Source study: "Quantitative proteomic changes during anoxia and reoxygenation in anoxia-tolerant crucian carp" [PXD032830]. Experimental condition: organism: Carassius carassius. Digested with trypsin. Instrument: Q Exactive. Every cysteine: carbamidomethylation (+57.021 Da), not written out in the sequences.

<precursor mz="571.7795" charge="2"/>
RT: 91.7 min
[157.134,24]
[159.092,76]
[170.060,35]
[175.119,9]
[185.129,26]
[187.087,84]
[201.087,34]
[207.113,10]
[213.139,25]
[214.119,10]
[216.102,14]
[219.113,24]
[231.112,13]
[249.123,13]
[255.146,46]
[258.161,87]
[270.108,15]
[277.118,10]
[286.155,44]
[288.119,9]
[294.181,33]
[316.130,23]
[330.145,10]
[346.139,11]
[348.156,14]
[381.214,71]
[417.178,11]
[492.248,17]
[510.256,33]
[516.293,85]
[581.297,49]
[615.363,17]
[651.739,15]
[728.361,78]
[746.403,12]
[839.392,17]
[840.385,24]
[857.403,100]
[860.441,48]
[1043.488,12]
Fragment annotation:
imm(W): 159.092
int. AE: 201.087
int. FA: 219.113
int. EF-CO: 249.123
a2: 258.161
int. AES-H2O: 270.108
int. EF: 277.118
b2: 286.155
int. AES: 288.119
y2: 294.181
int. WE: 316.130
int. EFA-H2O: 330.145
int. EFA: 348.156
y3: 381.214
y4-H2O: 492.248
y4: 510.256
y5: 581.297
y6: 728.361
y7-H2O: 839.392
y7-NH3: 840.385
y7: 857.403
y8: 1043.488
Possible identities:
1. VWEFAESFK (0.99)
PTMs: none; Elemental formula: C56H75N11O15; Calculated monoisotopic mass: 1141.5444 Da; Error: +0.0 ppm; Cleavages seen: 7 of 8; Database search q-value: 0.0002; Neutral mass: 1141.544 Da